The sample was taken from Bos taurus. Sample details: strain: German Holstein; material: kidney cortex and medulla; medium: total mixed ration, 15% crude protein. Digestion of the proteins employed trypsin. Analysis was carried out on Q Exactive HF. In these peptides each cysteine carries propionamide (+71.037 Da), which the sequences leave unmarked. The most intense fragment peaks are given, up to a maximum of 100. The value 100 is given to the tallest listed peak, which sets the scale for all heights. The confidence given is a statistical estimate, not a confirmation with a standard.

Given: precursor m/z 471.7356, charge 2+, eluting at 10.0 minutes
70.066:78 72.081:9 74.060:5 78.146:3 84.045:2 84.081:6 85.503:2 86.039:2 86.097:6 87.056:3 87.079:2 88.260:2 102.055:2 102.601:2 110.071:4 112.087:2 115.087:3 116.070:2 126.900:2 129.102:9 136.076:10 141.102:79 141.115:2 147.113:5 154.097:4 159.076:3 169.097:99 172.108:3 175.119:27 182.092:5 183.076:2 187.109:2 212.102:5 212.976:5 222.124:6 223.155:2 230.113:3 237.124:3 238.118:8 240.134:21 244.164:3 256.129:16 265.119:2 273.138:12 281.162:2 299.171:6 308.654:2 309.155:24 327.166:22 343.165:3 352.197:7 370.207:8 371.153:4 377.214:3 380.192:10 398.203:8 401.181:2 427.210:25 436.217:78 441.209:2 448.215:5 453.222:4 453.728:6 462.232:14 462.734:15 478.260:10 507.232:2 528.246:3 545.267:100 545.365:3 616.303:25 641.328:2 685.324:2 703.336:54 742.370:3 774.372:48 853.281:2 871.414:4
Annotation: 175.119 (y(1) +R), 448.215 (y(4) +SAD), 545.267 (y(5) +P), 273.138 (y(5)^2+), 616.303 (y(6) +A), 308.654 (y(6)^2+), 703.336 (y(7) +S), 774.372 (y(8) +A), 436.217 (y(9)^2+ +P), 169.097 (b(2) +AP), 240.134 (b(3) +A), 327.166 (b(4) +S), 398.203 (b(5) +A), 528.246 (y(5)-NH3), 685.324 (y(7)-H2O), 343.165 (y(7)-H2O^2+), 427.210 (y(9)-H2O^2+), 222.124 (b(3)-H2O), 309.155 (b(4)-H2O), 380.192 (b(5)-H2O), 141.102 (a(2)), 299.171 (a(4)), 370.207 (a(5)), 462.734 (precursor-H2O^2+), 159.076 (internal AS), 212.102 (internal ASA-H2O), 230.113 (internal ASA), 238.118 (internal PAS-H2O), 256.129 (internal PAS), 371.153 (internal PSAD), 70.066 (P immonium), 112.087 (R-NH3 immonium)
Top candidate: APASAPSADR - confident, 99%
Formula: C38H63N13O15 | Precursor error: -0.0 ppm | Backbone bonds with an ion: 7 of 9 | From protein: Centromere protein V (CENPV, G3N1U1) | Position in protein: 23-32 | Neutral mass: 941.457 Da | Residues whose order the peaks leave open: S7-D9
Another precursor seems to contribute: QATYTTTR, charge 2, m/z 471.24; its peaks: 377.214 (y(3)), 478.260 (y(4)), 641.328 (y(5)), 742.370 (y(6))